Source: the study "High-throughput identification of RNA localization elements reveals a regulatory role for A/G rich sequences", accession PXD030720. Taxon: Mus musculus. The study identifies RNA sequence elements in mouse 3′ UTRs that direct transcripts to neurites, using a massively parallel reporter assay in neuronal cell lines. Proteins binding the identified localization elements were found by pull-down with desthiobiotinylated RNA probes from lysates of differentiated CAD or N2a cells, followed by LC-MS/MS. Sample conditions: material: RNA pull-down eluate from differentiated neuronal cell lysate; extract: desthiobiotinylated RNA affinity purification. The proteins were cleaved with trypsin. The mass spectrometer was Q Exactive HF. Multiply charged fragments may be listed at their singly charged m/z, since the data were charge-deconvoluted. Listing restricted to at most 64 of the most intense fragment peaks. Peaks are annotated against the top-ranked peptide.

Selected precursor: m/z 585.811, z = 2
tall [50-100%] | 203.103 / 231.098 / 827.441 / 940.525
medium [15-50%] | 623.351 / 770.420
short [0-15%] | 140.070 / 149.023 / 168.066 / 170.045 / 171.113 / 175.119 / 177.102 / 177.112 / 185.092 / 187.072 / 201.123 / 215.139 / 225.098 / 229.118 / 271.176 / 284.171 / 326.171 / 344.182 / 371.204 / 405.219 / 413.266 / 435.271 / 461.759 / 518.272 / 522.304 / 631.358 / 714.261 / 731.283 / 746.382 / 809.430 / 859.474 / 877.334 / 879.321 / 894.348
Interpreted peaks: 940.525 [y(8)]; 827.441 [y(7)]; 231.098 [b(2)]; 203.103 [a(2)]; 623.351 [y(5)]; 770.420 [y(6)]; 522.304 [y(4)]; 175.119 [y(1)]; 809.430 [y(7)-H2O]; 344.182 [b(3)]; 435.271 [y(3)]; 171.113 [internal LG]; 271.176 [y(2)-NH3]; 326.171 [b(3)-H2O]; 405.219 [y(7)-H2O++]; 461.759 [y(8)-H2O++]
Top hit: TELGFTSFIR (prob. 0.99)
Modifications: none
Chemical formula: C54H83N13O16
Calculated mass: 1169.6081 Da
Explained intensity: 81%
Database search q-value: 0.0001
Species: Mus musculus
Measured neutral mass: 1169.607 Da